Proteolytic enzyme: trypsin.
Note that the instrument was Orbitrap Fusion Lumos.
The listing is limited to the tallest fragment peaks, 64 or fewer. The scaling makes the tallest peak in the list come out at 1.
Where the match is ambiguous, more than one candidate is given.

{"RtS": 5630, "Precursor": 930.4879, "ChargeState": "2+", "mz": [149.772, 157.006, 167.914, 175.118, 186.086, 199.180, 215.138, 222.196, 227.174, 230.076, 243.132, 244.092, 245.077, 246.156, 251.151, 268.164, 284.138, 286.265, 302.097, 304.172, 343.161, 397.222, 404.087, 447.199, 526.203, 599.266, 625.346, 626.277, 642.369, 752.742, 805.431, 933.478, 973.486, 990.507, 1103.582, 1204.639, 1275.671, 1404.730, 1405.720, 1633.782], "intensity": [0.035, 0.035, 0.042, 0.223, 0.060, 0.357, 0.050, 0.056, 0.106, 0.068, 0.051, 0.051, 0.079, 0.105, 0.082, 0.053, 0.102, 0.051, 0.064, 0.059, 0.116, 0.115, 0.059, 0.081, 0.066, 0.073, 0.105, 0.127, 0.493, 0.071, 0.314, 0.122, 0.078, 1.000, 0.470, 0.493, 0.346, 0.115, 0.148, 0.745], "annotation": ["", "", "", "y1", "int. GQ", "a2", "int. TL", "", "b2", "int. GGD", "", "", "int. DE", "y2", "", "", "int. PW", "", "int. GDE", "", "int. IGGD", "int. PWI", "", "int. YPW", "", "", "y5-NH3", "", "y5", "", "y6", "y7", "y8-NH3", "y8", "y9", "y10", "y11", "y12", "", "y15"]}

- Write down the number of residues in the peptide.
  17 residues in total.

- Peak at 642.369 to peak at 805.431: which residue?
  With a residue mass of 163.063, tyrosine (Y) matches the gap of 163.062.

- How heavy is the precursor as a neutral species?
  Neutral mass = 2 × (m/z − 1.00728) = 1858.961 Da.

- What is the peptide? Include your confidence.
  IIGGDEATLGQYPWIAR
Estimated confidence: high, 99%
Close rivals: -